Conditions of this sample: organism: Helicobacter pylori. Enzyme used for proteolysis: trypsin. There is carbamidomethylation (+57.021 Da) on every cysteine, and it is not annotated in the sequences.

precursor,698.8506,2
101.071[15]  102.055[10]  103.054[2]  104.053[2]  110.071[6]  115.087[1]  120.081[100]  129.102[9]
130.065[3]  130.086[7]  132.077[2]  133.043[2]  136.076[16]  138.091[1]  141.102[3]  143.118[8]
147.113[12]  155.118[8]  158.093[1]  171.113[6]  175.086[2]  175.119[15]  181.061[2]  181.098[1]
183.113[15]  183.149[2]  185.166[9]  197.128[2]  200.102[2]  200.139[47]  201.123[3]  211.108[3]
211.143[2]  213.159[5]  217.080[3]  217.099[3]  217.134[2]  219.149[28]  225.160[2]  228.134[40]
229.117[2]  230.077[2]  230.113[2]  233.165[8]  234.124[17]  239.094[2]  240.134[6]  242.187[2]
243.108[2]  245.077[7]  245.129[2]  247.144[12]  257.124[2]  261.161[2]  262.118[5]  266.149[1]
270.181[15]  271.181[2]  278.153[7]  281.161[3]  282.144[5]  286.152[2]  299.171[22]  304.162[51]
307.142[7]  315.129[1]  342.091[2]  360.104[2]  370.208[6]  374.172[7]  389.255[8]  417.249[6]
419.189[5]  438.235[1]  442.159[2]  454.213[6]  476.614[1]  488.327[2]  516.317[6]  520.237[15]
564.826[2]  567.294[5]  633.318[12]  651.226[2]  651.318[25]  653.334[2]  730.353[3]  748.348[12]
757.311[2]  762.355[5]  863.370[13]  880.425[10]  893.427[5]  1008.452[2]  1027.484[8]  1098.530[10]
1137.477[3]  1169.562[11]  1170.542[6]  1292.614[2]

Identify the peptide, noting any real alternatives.
1. NLAAFTQPFEMK - 0.99

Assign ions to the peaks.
{"y1": 147.11, "y2": 278.15, "y5": 651.32, "y7": 880.43, "y8": 1027.48, "y9": 1098.53, "y10": 1169.56, "b2": 228.13, "b3": 299.17, "b4": 370.21, "y1-18": 129.10, "y1-17": 130.09, "y6-17": 762.36, "b2-17": 211.11, "b3-18": 281.16, "b3-17": 282.14, "a2": 200.14, "internal PF-28": 217.13, "internal TQ": 230.11, "internal PF": 245.13, "internal PFE": 374.17, "Imm-Q": 101.07, "Imm-E": 102.06, "Imm-M": 104.05, "Imm-F": 120.08}
Another precursor seems to contribute: FVGLVIDEDNQDDLTDER, charge 3, m/z 698.33; its peaks: y1 175.12, b2 247.14, y2 304.16, b4 417.25, y3 419.19, b5 516.32, y4 520.24, y5 633.32, y6 748.35, y7 863.37